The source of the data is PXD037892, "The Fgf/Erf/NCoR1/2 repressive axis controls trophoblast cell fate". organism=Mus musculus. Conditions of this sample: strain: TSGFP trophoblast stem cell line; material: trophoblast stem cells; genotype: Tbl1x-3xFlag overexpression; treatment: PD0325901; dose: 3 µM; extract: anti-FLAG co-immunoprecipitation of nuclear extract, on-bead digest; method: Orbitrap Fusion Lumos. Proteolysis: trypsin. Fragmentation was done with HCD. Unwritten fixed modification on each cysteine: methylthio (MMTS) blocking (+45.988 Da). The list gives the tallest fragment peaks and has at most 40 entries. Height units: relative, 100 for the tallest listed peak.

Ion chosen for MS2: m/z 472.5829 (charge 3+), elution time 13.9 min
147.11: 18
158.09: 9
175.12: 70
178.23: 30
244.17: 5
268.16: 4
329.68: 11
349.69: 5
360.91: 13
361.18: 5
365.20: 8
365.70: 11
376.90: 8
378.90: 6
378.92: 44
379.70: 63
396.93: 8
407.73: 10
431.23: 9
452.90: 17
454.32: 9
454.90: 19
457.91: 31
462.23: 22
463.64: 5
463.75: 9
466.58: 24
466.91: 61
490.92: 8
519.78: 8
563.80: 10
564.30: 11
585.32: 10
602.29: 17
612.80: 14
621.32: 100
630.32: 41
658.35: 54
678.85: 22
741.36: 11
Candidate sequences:
  RSQTERPVTADR - 0.99
Mods: none | Chemical formula: C56H98N22O21 | Calculated monoisotopic mass: 1414.7277 Da | Precursor mass error: -0.6 ppm | Share of listed intensity explained: 63% | Backbone bonds with an ion: 7 of 11 | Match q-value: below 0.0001 | From protein: Signal-induced proliferation-associated 1-like protein 1 (Sipa1l1, Q8C0T5) | Protein's organism: Mus musculus | Neutral mass: 1414.727 Da | Residues the ladder does not order: S2-E5, P7-V8
Peak assignments:
147.11: 18 (?)
158.09: 9 (y1-NH3)
175.12: 70 (y1)
178.23: 30 (?)
244.17: 5 (?)
268.16: 4 (?)
329.68: 11 (y6++)
349.69: 5 (?)
360.91: 13 (?)
361.18: 5 (y3)
365.20: 8 (?)
365.70: 11 (?)
376.90: 8 (?)
378.90: 6 (?)
378.92: 44 (?)
379.70: 63 (b6++)
396.93: 8 (?)
407.73: 10 (y7++)
431.23: 9 (?)
452.90: 17 (?)
454.32: 9 (?)
454.90: 19 (?)
457.91: 31 (?)
462.23: 22 (y4)
463.64: 5 (?)
463.75: 9 (?)
466.58: 24 (precursor-H2O+++)
466.91: 61 (precursor-NH3+++)
490.92: 8 (?)
519.78: 8 (?)
563.80: 10 (b10++)
564.30: 11 (b10++ iso1)
585.32: 10 (?)
602.29: 17 (b5)
612.80: 14 (b11-NH3++)
621.32: 100 (b11++)
630.32: 41 (y11++)
658.35: 54 (y6)
678.85: 22 (?)
741.36: 11 (b6-NH3)